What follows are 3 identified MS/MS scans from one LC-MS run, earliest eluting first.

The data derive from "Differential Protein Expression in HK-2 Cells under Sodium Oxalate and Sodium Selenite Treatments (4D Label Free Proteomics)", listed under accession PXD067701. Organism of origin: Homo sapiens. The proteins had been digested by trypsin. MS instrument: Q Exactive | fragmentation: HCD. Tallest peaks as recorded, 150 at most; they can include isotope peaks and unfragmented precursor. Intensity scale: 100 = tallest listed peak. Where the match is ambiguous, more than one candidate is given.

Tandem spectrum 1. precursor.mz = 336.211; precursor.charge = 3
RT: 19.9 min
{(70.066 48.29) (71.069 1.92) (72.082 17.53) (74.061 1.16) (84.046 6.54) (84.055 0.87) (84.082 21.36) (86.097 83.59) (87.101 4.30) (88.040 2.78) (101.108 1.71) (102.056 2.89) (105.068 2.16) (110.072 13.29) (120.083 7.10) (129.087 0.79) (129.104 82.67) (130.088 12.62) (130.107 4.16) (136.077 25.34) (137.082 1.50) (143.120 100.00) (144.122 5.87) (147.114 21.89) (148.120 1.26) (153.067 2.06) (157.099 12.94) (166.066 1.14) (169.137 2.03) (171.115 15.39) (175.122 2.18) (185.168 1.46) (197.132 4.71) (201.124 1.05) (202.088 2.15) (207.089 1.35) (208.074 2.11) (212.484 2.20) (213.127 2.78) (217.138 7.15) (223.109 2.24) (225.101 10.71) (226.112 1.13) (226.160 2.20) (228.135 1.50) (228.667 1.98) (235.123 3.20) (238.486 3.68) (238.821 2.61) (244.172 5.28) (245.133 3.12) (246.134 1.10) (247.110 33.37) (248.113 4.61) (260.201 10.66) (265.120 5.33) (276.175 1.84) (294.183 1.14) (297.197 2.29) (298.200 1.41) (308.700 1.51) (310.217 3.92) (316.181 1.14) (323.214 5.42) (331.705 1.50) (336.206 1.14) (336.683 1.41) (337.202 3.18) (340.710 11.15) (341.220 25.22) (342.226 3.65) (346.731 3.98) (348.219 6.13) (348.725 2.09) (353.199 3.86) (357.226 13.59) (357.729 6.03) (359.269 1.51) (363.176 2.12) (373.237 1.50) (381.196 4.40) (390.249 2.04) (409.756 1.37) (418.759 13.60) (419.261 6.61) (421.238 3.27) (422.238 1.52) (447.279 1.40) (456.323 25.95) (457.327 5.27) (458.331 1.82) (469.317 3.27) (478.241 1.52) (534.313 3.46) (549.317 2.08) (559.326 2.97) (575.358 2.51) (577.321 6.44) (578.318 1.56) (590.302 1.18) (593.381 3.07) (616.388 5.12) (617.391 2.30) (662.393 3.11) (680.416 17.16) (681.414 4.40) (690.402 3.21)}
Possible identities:
#1 GLGVSHPVLK: confident
Matched intensity: 69%
Fragment annotation:
* 70.066 = immonium P
* 71.069 = immonium P M+1
* 72.082 = immonium V
* 74.061 = y_1(2+)
* 84.082 = immonium K-NH3
* 86.097 = immonium L/I
* 87.101 = immonium L/I M+1
* 101.108 = immonium K
* 110.072 = immonium H
* 129.104 = y_1-H2O
* 130.088 = y_1-NH3
* 130.107 = y_1-H2O M+1
* 143.120 = a_2
* 144.122 = a_2 M+1
* 147.114 = y_1
* 148.120 = y_1 M+1
* 157.099 = int GV
* 169.137 = int PV-CO
* 171.115 = b_2
* 197.132 = int PV
* 207.089 = int SH-H2O
* 225.101 = int SH
* 228.135 = b_3
* 228.667 = y_4(2+)
* 235.123 = int HP
* 260.201 = y_2
* 297.197 = y_5(2+)
* 310.217 = int PVL
* 331.705 = y_6-H2O(2+)
* 340.710 = y_6(2+)
* 359.269 = y_3
* 381.196 = int GVSH
* 390.249 = y_7(2+)
* 409.756 = y_8-H2O(2+)
* 418.759 = y_8(2+)
* 419.261 = y_8(2+) M+1
* 447.279 = int HPVL
* 456.323 = y_4
* 457.327 = y_4 M+1
* 458.331 = y_4 M+2
* 593.381 = y_5
* 680.416 = y_6
* 681.414 = y_6 M+1

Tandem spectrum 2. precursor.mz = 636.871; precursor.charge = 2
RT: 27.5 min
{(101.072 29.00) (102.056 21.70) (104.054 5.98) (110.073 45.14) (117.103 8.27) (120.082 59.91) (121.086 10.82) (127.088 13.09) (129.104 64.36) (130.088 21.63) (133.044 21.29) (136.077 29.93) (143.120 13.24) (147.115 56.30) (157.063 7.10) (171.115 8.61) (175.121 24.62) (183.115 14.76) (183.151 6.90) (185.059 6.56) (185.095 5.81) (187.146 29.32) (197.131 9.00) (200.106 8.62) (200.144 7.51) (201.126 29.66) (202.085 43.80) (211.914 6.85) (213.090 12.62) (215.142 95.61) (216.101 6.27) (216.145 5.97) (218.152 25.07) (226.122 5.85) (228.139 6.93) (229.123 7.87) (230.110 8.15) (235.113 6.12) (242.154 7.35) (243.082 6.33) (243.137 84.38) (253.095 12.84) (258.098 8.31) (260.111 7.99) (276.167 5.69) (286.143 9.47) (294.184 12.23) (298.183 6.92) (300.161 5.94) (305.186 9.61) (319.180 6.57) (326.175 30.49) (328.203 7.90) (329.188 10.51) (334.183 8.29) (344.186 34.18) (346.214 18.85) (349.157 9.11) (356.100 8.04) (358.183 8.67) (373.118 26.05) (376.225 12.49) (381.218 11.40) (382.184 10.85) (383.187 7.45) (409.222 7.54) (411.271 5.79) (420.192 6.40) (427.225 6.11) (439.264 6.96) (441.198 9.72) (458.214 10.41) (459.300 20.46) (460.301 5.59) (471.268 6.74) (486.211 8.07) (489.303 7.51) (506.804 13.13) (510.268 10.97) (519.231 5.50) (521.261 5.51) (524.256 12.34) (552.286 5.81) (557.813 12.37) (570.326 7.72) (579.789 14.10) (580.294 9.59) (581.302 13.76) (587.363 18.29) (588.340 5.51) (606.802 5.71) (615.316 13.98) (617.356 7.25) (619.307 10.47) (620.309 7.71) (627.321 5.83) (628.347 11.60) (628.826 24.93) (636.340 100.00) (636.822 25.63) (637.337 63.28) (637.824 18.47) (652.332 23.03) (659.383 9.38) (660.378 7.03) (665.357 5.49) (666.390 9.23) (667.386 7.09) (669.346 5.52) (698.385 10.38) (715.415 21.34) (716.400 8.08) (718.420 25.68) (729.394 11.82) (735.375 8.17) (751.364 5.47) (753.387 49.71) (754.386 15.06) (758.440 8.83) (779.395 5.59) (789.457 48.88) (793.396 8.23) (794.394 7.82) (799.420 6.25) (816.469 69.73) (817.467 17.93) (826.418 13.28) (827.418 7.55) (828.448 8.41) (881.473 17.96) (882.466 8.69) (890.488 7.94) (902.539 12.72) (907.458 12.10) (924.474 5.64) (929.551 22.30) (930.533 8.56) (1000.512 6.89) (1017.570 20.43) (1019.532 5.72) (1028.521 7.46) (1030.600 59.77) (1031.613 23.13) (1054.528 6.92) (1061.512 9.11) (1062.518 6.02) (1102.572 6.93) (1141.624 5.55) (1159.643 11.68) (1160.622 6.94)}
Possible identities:
#1 IETLTQQLQAK: confident
Matched intensity: 36%
Fragment annotation:
* 101.072 = immonium Q
* 102.056 = immonium E
* 129.104 = y_1-H2O
* 130.088 = y_1-NH3
* 147.115 = y_1
* 200.144 = y_2-H2O
* 201.126 = y_2-NH3
* 215.142 = a_2
* 216.145 = a_2 M+1
* 218.152 = y_2
* 243.137 = b_2
* 294.184 = y_5(2+)
* 326.175 = b_3-H2O
* 328.203 = y_3-H2O
* 329.188 = y_3-NH3
* 344.186 = b_3
* 346.214 = y_3
* 439.264 = b_4-H2O
* 459.300 = y_4
* 460.301 = y_4 M+1
* 506.804 = y_9-H2O(2+)
* 570.326 = y_5-NH3
* 587.363 = y_5
* 628.347 = p-NH3(2+)
* 669.346 = b_6-NH3
* 698.385 = y_6-NH3
* 715.415 = y_6
* 816.469 = y_7
* 817.467 = y_7 M+1
* 929.551 = y_8
* 1030.600 = y_9
* 1141.624 = y_10-H2O
* 1159.643 = y_10

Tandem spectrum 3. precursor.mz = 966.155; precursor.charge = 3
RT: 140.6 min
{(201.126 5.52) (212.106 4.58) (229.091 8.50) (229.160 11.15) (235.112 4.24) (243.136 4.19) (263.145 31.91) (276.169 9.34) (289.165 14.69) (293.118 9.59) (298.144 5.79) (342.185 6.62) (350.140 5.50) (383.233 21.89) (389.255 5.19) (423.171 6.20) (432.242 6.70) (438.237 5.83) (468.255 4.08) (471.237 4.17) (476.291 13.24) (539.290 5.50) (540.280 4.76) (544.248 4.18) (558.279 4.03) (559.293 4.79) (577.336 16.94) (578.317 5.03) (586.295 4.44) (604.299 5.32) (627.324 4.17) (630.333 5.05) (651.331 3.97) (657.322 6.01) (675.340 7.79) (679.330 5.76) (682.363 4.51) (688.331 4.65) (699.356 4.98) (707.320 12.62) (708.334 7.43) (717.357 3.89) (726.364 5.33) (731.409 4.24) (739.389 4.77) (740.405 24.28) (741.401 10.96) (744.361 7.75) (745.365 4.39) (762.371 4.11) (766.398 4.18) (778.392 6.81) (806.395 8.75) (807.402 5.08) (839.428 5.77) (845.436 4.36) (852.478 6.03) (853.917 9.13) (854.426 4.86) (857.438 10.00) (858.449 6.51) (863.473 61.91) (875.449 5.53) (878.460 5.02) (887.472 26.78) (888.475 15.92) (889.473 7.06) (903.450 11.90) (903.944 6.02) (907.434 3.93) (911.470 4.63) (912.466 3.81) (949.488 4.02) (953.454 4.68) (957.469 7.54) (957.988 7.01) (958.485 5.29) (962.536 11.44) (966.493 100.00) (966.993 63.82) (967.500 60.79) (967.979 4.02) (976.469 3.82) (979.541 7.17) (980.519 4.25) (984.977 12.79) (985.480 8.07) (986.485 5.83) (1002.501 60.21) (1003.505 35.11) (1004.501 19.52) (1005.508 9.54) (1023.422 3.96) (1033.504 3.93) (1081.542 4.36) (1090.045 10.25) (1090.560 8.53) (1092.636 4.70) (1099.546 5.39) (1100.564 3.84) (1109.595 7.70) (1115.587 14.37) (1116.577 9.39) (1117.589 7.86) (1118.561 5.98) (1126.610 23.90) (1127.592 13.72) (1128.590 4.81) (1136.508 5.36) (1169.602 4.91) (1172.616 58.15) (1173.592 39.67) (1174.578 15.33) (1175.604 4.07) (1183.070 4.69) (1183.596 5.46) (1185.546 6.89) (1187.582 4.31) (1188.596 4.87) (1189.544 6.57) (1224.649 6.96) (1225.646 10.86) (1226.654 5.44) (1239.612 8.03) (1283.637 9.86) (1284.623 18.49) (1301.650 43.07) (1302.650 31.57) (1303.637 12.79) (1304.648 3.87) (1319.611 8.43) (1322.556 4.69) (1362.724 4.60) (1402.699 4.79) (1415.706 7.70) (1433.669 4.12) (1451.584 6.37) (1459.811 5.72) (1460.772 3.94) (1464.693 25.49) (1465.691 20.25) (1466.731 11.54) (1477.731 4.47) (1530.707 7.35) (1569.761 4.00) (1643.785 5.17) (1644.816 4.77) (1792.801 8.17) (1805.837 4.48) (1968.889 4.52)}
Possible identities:
#1 LSSSTQASIEIDSLYEGIDFYTSITR: confident
Matched intensity: 34%
Fragment annotation:
* 201.126 = b_2
* 276.169 = y_2
* 350.140 = int YEG
* 389.255 = y_3
* 476.291 = y_4
* 577.336 = y_5
* 586.295 = b_6-H2O
* 604.299 = b_6
* 651.331 = y_11(2+)
* 657.322 = b_7-H2O
* 675.340 = b_7
* 740.405 = y_6
* 744.361 = b_8-H2O
* 745.365 = b_8-H2O M+1
* 762.371 = b_8
* 857.438 = b_9-H2O
* 858.449 = b_9-H2O M+1
* 875.449 = b_9
* 887.472 = y_7
* 888.475 = y_7 M+1
* 889.473 = y_7 M+2
* 1002.501 = y_8
* 1003.505 = y_8 M+1
* 1004.501 = y_8 M+2
* 1005.508 = y_8 M+3
* 1100.564 = b_11-NH3
* 1115.587 = y_9
* 1172.616 = y_10
* 1283.637 = y_11-H2O
* 1284.623 = y_11-NH3
* 1301.650 = y_11
* 1302.650 = y_11 M+1
* 1415.706 = b_14-NH3
* 1464.693 = y_12
* 1465.691 = y_12 M+1